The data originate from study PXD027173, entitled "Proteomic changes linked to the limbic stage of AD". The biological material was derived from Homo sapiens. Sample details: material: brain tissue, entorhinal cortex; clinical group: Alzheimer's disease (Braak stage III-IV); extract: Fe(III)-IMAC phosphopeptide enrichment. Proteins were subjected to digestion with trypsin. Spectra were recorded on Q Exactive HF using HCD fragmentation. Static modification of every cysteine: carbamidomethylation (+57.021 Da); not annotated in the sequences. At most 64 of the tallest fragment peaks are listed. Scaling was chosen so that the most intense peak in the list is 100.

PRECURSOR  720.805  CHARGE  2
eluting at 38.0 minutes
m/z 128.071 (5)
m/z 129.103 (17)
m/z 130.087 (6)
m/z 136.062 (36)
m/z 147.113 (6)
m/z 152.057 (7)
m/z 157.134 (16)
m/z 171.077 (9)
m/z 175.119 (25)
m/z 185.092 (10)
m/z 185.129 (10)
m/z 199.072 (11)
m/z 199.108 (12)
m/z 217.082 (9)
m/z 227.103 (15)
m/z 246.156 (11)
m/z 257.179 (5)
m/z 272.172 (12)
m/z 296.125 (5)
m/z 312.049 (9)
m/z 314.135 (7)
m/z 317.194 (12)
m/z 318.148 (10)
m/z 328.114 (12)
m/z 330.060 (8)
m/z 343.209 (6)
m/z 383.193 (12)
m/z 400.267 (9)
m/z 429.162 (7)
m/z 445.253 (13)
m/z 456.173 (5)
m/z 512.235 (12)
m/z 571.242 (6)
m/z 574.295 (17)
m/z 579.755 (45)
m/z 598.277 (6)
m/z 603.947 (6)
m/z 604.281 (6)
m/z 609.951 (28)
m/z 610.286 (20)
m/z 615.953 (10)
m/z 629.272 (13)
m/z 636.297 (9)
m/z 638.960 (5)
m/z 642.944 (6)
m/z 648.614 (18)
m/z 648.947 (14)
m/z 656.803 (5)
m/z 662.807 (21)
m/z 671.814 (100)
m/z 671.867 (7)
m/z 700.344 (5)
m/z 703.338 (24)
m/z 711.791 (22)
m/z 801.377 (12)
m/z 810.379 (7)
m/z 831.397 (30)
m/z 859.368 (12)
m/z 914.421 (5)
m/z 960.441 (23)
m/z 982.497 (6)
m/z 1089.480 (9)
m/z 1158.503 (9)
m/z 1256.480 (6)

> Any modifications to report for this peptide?
Yes, specifically phosphorylation on S3.

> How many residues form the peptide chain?
12 residues long.

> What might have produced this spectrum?
1. ALS(+79.97)EEQEEQAAR (99%)

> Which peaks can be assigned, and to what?
y1 = 175.119, y2 = 246.156, y3 = 317.194, y4 = 445.253, y5 = 574.295, y6 = 703.338, y7 = 831.397, y8 = 960.441, y9 = 1089.480, y10 = 1256.480, b2 = 185.129, y10-H3PO4 = 1158.503, y10-H3PO4++ = 579.755, y11-H3PO4++ = 636.297, b4-H3PO4 = 383.193, b5-H3PO4 = 512.235, a2 = 157.134, p-H3PO4++ = 671.814